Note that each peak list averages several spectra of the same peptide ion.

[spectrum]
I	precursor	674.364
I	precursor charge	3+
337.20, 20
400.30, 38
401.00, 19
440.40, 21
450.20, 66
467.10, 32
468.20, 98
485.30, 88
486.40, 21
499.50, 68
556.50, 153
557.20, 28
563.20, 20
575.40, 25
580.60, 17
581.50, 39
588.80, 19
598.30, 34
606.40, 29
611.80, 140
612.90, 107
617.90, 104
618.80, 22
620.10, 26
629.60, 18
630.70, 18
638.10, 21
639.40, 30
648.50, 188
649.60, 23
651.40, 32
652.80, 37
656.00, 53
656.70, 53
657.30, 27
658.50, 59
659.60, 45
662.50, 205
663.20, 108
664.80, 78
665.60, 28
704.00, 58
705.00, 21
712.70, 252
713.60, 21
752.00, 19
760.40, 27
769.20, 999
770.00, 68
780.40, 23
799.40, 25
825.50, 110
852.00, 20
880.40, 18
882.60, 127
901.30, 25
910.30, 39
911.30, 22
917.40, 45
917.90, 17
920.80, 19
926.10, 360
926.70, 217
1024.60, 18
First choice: GLSNILQALNVVHSPESSR (prob. 99%)
Modified residues: none | Elemental formula: C86H145N27O29 | Matched intensity: 63% | Bond coverage: 11 of 18 | From protein: Uncharacterized protein C328.01c (SPAC328.01c, O14116) | Organism: Schizosaccharomyces pombe | Order not fixed by the main ion series: G1-L2, A8-L9, P15-R19
Assignments: 575.40 = y5; 662.50 = y6; 799.40 = y7; 499.50 = y9²⁺; 556.50 = y10²⁺; 648.50 = y12²⁺; 712.70 = y13²⁺; 769.20 = y14²⁺; 825.50 = y15²⁺; 882.60 = y16²⁺; 926.10 = y17²⁺; 617.90 = y17³⁺; 485.30 = b5; 598.30 = b6; 1024.60 = b10; 468.20 = b5-NH3; 780.40 = b8-NH3; 611.80 = b12²⁺ or y17-H2O³⁺; 486.40 = b5 iso1

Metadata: The analysed material came from Schizosaccharomyces pombe. Fragmentation was done with CID. Expect fragment mass errors of up to 0.5 m/z.